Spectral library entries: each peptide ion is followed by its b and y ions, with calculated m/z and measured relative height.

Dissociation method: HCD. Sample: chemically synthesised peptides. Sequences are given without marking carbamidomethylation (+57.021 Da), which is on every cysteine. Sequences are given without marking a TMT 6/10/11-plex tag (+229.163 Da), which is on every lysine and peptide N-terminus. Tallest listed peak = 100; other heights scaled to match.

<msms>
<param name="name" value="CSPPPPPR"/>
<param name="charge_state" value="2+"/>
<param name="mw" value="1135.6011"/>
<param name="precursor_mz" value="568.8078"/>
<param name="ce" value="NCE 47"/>
<mz>175.1190 272.1717 369.2245 390.2009 466.2773 477.2329 563.3300 660.3828</mz>
<rel_int>31 13 15 27 14 100 19 27</rel_int>
<ion>"y1" "y2" "y3" "b1" "y4" "b2" "y5" "y6"</ion>
</msms>

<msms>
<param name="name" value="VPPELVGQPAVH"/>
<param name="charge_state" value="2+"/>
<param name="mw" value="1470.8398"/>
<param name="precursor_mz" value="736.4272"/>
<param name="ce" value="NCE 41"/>
<mz>156.0768 255.1452 326.1823 329.2386 423.2350 426.2914 572.3115 608.3151 652.3867 707.3835 765.4708 864.5392 921.5607 1049.6193</mz>
<rel_int>100 21 5 49 19 4 1 3 31 1 29 6 6 8</rel_int>
<ion>"y1" "y2" "y3" "b1" "y4" "b2" "y11(2+)" "y6" "b4" "y7" "b5" "b6" "b7" "b8"</ion>
</msms>

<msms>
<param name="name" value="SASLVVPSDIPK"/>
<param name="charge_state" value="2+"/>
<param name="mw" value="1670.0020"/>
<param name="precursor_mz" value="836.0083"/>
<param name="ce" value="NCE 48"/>
<mz>317.2022 376.2757 388.2393 473.3285 475.2714 586.4125 588.3555 687.4238 786.4922 885.5243</mz>
<rel_int>34 23 33 70 100 6 68 30 5 2</rel_int>
<ion>"b1" "y1" "b2" "y2" "b3" "y3" "b4" "b5" "b6" "y6"</ion>
</msms>

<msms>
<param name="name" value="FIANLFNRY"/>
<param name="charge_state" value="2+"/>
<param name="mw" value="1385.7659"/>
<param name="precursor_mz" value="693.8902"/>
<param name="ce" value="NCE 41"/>
<mz>182.0812 338.1823 377.2386 452.2252 490.3227 561.3598 599.2936 603.3533 675.4027 712.3777 788.4868 826.4206 897.4577 935.5552 1010.5418 1049.5981</mz>
<rel_int>2 6 55 4 36 41 6 4 100 6 37 7 16 7 15 8</rel_int>
<ion>"y1" "y2" "b1" "y3" "b2" "b3" "y4" "b8(2+)" "b4" "y5" "b5" "y6" "y7" "b6" "y8" "b7"</ion>
</msms>

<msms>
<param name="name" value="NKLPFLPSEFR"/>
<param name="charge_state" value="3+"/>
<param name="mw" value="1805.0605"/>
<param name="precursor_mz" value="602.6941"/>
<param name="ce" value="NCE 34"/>
<mz>175.1190 318.1610 322.1874 344.2131 351.2392 374.7030 407.7812 451.2299 456.3076 496.7636 529.8418 538.2620 586.3838 634.9102 635.3148 678.4262 701.4710 731.9346 742.9475 748.3988 814.5551 816.4817 895.4672 992.5200 1058.6763 1105.6040 1171.7604</mz>
<rel_int>21 3 86 4 40 1 100 2 4 2 58 2 98 2 41 15 4 6 58 9 6 8 5 37 2 4 4</rel_int>
<ion>"y1" "y5(2+)" "y2" "b1" "b2(2+)" "y6(2+)" "b3(2+)" "y3" "b4(2+)" "y8(2+)" "b5(2+)" "y4" "b6(2+)" "b7(2+)" "y5" "b8(2+)" "b2" "y10(2+)" "b9(2+)" "y6" "b3" "b10(2+)" "y7" "y8" "b5" "y9" "b6"</ion>
</msms>